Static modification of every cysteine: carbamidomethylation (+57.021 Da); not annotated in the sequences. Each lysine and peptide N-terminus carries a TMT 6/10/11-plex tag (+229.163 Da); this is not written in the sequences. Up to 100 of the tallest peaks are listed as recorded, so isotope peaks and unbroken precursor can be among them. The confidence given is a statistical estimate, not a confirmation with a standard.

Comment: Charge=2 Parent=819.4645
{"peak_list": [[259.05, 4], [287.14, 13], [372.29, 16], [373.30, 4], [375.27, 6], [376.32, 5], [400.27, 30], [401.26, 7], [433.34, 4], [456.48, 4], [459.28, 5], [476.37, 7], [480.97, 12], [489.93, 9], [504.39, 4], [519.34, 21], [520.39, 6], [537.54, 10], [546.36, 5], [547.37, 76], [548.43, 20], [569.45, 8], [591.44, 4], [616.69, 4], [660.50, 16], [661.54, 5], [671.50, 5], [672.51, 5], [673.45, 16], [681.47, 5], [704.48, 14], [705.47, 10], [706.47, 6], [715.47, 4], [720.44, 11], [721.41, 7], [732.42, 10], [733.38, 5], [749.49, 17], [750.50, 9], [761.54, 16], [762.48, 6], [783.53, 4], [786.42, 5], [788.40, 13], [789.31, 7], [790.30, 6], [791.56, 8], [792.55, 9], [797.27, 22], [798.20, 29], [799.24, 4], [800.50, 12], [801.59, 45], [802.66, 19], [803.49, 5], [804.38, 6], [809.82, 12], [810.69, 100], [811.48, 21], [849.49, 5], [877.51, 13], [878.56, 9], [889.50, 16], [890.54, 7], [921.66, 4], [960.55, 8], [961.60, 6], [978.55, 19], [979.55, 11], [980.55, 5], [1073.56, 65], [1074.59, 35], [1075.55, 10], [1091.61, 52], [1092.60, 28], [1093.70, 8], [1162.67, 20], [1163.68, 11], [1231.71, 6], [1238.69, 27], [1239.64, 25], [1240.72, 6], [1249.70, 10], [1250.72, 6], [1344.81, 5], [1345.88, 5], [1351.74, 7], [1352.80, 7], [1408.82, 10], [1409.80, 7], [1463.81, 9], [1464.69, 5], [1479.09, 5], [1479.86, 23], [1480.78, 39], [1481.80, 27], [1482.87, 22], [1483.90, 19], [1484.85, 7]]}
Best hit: GLFW[Oxidation]QTIASLTR, low
Peak assignments: 287.14 b1, 372.29 a2 or y3-NH3, 400.27 b2, 401.26 b2 isotope, 459.28 y4-NH3, 476.37 y4, 519.34 a3, 546.36 y9++, 547.37 y5 or b3, 660.50 y6, 661.54 y6 isotope, 749.49 b4, 750.50 b4 isotope, 761.54 y7, 762.48 y7 isotope, 810.69 parent-H2O++, 849.49 a5, 877.51 b5, 878.56 b5 isotope, 889.50 y8, 890.54 y8 isotope, 960.55 b6-H2O, 978.55 b6, 979.55 b6 isotope, 1073.56 b7-H2O or y9-H2O, 1091.61 y9, 1092.60 y9 isotope, 1162.67 b8, 1163.68 b8 isotope, 1231.71 b9-H2O, 1238.69 y10, 1239.64 y10 isotope, 1249.70 b9, 1250.72 b9 isotope, 1344.81 b10-H2O, 1351.74 y11, 1352.80 y11 isotope, 1463.81 b11, 1464.69 b11 isotope

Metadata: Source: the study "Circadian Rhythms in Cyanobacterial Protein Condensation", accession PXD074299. The sample comes from Synechococcus elongatus PCC 7942 = FACHB-805. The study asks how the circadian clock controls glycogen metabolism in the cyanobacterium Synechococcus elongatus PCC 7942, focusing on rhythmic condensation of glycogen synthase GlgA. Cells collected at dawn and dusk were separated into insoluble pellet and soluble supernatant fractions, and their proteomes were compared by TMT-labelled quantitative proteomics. The sample: strain: PCC 7942; time: dusk; extract: insoluble pellet fraction. The digesting enzyme was trypsin. Run on Orbitrap Fusion Lumos, fragmented with CID. Expect fragment mass errors of up to 0.5 m/z.